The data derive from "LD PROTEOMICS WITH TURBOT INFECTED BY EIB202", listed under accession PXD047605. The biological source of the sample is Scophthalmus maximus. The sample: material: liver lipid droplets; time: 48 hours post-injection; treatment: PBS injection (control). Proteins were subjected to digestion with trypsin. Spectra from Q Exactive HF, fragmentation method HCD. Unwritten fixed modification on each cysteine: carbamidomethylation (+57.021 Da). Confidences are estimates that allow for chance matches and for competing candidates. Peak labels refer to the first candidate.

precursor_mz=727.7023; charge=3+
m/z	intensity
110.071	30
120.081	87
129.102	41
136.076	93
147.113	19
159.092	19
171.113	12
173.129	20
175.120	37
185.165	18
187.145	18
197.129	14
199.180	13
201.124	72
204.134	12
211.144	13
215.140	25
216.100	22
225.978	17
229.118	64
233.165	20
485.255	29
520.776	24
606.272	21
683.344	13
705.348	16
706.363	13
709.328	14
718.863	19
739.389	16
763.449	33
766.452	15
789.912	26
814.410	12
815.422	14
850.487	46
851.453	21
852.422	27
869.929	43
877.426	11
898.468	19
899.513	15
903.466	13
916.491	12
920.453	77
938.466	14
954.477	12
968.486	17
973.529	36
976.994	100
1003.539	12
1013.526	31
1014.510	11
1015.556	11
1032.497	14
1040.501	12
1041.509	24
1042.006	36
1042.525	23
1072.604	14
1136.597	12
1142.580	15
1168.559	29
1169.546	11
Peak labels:
- y1 +R, 175.120
- y7, 763.449
- y8 +S, 850.487
- y13^2, 739.389
- y14^2 +T, 789.912
- y15^2 +C, 869.929
- y16^2 +T, 920.453
- y17^2 +I, 976.994
- y18^2 +E, 1041.509
- b2 +VE, 229.118
- b8, 916.491
- b10 +TE[+21.9819], 1168.559
- y17-NH3^2, 968.486
- b8-H2O, 898.468
- a2, 201.124
- int IT-CO, 187.145
- int IT-H2O, 197.129
- int IT, 215.140
- int GGT, 216.100
- imm F, 120.081
- imm Y, 136.076
- y18^2+i, 1042.006
Best candidate: VEITCTIVTEYSGGTFLLR plus a sodium ion in place of a proton (+21.982 Da), site not determined
Probability correct: 0.90